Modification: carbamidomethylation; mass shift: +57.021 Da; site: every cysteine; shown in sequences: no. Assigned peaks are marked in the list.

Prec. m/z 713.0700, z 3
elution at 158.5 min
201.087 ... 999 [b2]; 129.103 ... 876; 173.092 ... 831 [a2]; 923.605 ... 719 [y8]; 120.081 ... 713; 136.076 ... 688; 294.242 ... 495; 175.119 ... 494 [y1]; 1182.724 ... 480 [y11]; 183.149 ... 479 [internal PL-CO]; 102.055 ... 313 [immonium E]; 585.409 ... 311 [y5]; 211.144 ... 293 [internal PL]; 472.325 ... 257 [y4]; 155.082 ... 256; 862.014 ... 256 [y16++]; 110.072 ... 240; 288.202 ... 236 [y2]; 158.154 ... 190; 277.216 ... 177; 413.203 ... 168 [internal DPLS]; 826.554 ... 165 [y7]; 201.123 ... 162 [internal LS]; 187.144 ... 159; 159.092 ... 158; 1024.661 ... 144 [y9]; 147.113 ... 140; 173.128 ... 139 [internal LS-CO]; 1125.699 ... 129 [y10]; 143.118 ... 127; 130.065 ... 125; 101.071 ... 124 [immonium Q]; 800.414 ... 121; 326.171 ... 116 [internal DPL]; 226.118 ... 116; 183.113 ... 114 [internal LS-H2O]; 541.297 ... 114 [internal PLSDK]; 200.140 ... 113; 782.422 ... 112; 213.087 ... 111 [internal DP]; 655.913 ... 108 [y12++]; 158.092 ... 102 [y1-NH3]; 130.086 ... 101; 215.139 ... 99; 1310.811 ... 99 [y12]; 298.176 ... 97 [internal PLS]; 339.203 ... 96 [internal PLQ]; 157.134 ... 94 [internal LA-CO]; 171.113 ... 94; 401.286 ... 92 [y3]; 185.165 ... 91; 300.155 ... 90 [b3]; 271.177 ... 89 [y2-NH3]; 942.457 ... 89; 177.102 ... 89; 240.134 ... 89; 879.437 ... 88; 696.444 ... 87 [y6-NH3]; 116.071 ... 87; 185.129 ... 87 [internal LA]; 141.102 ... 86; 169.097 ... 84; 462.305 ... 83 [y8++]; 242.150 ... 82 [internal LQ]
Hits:
#1 AEVDPLSDKGTTPLQLAIIR [high, 99%]
PTMs: none | Precursor mass error: +4.3 ppm | Matched intensity: 59% | Bonds covered: 14 of 19 | Protein: Ankyrin repeat and SOCS box protein 7 (ASB7, Q9H672) | Location: 141-160 | Precursor neutral mass: 2136.188 Da | Order not shown by the fragments: A1-E2, P5-D8, L14-Q15

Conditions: Organism: Homo sapiens. The sample: strain: primary human umbilical vein endothelial cells (HUVEC); material: cells; extract: nuclear protein fraction; treatment: untreated control; method: Q Exactive, data-dependent label-free. The digesting enzyme was trypsin. Fragmentation mode: HCD.